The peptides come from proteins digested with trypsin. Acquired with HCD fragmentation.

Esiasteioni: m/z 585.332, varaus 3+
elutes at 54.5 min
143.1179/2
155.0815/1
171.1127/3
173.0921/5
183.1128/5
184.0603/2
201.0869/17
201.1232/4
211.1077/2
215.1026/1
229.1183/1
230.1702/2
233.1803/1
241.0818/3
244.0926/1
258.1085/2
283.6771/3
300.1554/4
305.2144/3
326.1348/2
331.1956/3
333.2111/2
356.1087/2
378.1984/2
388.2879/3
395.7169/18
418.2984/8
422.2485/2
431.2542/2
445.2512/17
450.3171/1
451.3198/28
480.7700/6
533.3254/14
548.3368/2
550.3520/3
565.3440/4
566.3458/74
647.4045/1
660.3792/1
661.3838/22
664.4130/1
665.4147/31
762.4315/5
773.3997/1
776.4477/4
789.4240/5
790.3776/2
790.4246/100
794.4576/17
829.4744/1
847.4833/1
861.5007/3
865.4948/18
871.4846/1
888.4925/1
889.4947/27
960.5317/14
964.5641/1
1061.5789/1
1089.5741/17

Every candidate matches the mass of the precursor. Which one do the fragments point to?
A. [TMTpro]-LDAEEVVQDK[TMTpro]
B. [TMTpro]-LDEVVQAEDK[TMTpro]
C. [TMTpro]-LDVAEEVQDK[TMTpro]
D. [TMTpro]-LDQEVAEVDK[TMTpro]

The answer is D. The b and y ion matches total 5 for A, 5 for B, 5 for C and 15 for D.

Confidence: 0.99
Marked peaks: internal VA-CO (143.12), internal VA (171.11), internal AE-CO (173.09), internal AE (201.09), internal EV-CO (201.12), internal EV-H2O (211.11), internal VD (215.10), internal EV (229.12), internal DQ (244.09), internal QE (258.11), y2(2+) (283.68), internal EVA (300.16), tag ion (305.21), y3(2+) (333.21), b1 (418.30), y1 (451.32), b2 (533.33), y2-H2O (548.34), y2 (566.35), y3-H2O (647.40), b3 (661.38), y3 (665.41), a4 (762.43), b4-NH3 (773.40), y4-H2O (776.45), b4 (790.42), y4 (794.46), y5-H2O (847.48), a5 (861.50), y5 (865.49), b5-H2O (871.48), b5 (889.49), b6 (960.53), y6 (964.56), a7 (1061.58), b7 (1089.57)